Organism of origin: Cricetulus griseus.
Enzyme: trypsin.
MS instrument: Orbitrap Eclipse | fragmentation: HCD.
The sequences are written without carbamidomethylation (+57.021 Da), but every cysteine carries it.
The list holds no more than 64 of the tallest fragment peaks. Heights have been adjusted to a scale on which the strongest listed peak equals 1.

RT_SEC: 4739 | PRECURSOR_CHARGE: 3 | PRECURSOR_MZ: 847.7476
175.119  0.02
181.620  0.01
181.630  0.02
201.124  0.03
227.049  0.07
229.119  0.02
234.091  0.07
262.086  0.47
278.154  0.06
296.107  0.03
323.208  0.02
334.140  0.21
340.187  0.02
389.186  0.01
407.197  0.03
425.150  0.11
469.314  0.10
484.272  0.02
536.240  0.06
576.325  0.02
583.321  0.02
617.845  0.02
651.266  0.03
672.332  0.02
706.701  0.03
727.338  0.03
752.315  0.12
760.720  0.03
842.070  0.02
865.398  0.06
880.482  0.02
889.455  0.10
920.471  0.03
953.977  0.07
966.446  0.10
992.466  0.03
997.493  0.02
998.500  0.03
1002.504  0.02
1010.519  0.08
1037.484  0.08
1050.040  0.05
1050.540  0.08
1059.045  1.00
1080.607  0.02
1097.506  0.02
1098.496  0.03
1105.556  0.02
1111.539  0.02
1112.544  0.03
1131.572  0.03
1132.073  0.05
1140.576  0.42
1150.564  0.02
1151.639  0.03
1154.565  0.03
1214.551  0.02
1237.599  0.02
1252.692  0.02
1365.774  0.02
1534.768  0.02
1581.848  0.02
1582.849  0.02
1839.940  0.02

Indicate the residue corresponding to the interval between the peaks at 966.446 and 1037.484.
Here the gap is 71.038, a match for alanine (A) with its residue mass of 71.037.

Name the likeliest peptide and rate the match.
- TCYPLESRPSLSLATITDEEMK (confidence 99%)

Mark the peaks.
1059.045 y19^2+, 262.086 b2, 1140.576 y20^2+, 752.315 y6, 425.150 b3, 966.446 y8, 889.455 y16^2+, 1050.540 y19-17^2+, 1037.484 y9, 1010.519 y18^2+, 234.091 a2, 953.977 y17^2+, 278.154 y2, 536.240 y4, 865.398 y7, 1050.040 y19-18^2+, 1132.073 y20-17^2+, 651.266 y5, 1131.572 y20-18^2+, 760.720 y20^3+, 407.197 y3, 201.124 internal SL, 1534.768 y14, 1237.599 y11, 1150.564 y10, 583.321 internal PLESR, 842.070 precursor-17^3+, 340.187 internal PLE, 389.186 y3-18